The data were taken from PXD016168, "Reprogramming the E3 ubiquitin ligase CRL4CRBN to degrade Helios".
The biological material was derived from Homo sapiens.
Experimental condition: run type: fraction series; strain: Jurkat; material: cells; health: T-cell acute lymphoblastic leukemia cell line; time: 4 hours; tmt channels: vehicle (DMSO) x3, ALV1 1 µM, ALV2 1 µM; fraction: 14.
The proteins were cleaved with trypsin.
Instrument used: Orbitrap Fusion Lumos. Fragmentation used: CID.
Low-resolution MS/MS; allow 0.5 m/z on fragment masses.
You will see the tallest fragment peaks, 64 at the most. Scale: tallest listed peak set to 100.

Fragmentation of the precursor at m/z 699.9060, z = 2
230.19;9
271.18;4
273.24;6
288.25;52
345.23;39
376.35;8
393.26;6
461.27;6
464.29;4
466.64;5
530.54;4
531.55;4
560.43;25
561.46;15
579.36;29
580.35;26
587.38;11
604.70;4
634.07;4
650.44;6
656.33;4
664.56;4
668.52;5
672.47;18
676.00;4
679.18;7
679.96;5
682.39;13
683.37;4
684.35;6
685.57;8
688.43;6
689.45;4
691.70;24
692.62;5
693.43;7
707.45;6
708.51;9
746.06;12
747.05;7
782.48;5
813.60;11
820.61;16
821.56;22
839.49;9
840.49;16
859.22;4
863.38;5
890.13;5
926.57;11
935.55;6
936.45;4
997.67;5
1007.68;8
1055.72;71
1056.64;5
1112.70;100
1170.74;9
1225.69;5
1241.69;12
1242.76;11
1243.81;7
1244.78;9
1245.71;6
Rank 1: [TMT6plex]-YADIFPSK[TMT6plex]
Probability: 99%
Chemical formula: C61[13C]8H105N11[15N]2O17; Monoisotopic mass: 1397.7960 Da; Matched intensity: 22%; Backbone bonds with an ion: 6 of 7; From protein: Protein capicua homolog (CIC, Q96RK0); Protein positions: 2406-2413; Taxon: Homo sapiens; Order not shown by the fragments: P6-S7
Identified fragments: 345.23 [y4-H2O++] | 579.36 [b3+] | 560.43 [y3+] | 821.56 [b5-H2O+] | 820.61 [y5+] | 839.49 [b5+] | 376.35 [y1+] | 393.26 [b1+] | 707.45 [y4+] | 935.55 [y6+] | 464.29 [b2+]